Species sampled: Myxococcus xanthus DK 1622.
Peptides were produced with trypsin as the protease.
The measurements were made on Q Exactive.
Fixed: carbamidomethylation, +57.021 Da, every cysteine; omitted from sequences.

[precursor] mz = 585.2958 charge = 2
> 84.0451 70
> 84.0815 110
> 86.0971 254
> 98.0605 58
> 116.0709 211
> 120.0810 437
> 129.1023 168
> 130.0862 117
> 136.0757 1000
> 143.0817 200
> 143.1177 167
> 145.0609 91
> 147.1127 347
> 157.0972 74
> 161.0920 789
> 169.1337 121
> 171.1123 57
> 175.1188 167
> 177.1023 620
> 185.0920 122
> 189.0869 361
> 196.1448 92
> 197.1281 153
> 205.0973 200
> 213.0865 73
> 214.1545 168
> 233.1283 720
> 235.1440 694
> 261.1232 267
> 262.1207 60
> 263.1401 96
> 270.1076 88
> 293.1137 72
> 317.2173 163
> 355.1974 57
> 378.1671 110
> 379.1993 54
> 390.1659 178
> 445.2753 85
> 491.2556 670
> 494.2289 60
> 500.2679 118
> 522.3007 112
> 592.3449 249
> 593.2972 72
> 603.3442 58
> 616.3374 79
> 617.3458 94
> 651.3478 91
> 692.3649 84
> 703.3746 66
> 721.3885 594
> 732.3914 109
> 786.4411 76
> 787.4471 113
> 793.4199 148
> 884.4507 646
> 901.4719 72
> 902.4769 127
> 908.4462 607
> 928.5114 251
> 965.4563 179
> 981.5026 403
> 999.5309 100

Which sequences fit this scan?
TSPYEFQGLK (confidence 0.99)

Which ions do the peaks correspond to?
immonium Y 136.0757
a2 161.0920
int(PY-CO) 233.1283
y8++ 491.2556
y7 884.4507
y6 721.3885
immonium F 120.0810
y8 981.5026
b2 189.0869
y1 147.1127
int(PY) 261.1232
immonium L/I 86.0971
y5 592.3449
int(PYE) 390.1659
y1-H2O 129.1023
int(GL-CO) 143.1177
y3 317.2173
int(SP) 185.0920
y1-NH3 130.0862
immonium K-NH3 84.0815
y4 445.2753
int(SP-CO) 157.0972
int(YE) 293.1137
immonium E-H2O 84.0451
y6-H2O 703.3746
int(GL) 171.1123

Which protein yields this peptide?
Phospho-2-dehydro-3-deoxyheptonate aldolase (aroF, Q1CZH7), residues 134 to 143.